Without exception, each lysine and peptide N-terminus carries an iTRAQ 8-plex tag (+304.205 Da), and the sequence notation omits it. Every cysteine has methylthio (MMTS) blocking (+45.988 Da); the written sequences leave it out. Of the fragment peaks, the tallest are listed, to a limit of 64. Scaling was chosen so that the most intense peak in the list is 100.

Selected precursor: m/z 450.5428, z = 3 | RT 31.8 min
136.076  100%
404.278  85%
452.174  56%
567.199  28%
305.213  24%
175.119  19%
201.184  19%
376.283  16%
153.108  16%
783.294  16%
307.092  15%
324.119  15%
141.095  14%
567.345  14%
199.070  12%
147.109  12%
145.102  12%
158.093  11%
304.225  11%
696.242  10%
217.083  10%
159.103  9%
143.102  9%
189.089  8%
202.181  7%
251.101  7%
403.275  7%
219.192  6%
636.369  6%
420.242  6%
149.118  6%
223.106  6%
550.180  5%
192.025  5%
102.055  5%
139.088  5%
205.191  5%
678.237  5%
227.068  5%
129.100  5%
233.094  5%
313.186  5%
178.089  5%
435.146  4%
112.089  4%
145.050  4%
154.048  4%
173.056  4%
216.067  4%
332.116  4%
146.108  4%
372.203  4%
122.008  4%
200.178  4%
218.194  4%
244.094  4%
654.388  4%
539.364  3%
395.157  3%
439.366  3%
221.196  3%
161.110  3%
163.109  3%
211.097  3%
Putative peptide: VYSEDGACR - near certain
Mods: only the fixed ones
Theoretical neutral mass: 1348.6058 Da
Error: +0.6 ppm
Matched intensity: 66%
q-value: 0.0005
Source protein: Growth factor receptor-bound protein 7 (GRB7, Q14451)
Position in protein: 106-114
Taxon: Homo sapiens
Residues whose order the peaks leave open: none
Fragment ions:
102.055 → immonium E
136.076 → immonium Y
154.048 → y_2-NH3++
158.093 → y_1-NH3
173.056 → internal DG
175.119 → y_1
199.070 → internal SE-H2O
217.083 → internal SE
223.106 → internal YS-CO
233.094 → internal YS-H2O
244.094 → internal DGA
251.101 → internal YS
305.213 → cleaved tag
307.092 → y_2-NH3
324.119 → y_2
376.283 → a_1
395.157 → y_3
404.278 → b_1
435.146 → y_4-NH3
452.174 → y_4
550.180 → y_5-NH3
567.199 → y_5
567.345 → b_2
636.369 → b_3-H2O
654.388 → b_3
678.237 → y_6-H2O
696.242 → y_6

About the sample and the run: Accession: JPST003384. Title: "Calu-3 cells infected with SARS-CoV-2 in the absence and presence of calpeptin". This sample is of Homo sapiens origin. Recorded for this sample: strain: Calu-3; material: cells. The digesting enzyme was trypsin. Data acquired on TripleTOF 5600.